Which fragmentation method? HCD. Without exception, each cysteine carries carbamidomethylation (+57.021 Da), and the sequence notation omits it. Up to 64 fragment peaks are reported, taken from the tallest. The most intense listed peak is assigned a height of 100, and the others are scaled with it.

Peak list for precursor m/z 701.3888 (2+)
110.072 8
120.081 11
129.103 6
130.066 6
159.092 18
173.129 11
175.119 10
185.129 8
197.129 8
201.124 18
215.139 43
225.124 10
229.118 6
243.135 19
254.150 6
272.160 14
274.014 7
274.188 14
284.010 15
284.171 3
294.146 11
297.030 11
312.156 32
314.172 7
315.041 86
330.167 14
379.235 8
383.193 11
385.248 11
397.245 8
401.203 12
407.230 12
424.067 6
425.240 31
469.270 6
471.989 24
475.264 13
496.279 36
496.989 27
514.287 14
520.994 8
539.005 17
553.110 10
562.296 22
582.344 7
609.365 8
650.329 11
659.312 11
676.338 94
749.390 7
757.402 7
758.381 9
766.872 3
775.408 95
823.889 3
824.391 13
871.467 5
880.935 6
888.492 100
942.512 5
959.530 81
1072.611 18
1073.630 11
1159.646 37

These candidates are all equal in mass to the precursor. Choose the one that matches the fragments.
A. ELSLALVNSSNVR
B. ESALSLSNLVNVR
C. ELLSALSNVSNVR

Best fit: A
Ion matches (b and y): 13 for A, 3 for B and 9 for C.

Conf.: confident, 99%
Assigned peaks: 173.129 (LS-CO internal), 175.119 (y1), 185.129 (LA internal), 201.124 (LS internal), 215.139 (a2), 225.124 (b2-H2O), 243.135 (b2), 254.150 (SLA-H2O internal), 272.160 (SLA internal), 274.188 (y2), 312.156 (b3-H2O), 330.167 (b3), 385.248 (LSLA internal), 425.240 (b4-H2O), 475.264 (y4), 496.279 (b5-H2O), 514.287 (b5), 562.296 (y5), 609.365 (b6-H2O), 659.312 (y6-NH3), 676.338 (y6), 757.402 (y7-H2O), 758.381 (y7-NH3), 775.408 (y7), 871.467 (y8-NH3), 888.492 (y8), 959.530 (y9), 1072.611 (y10), 1159.646 (y11)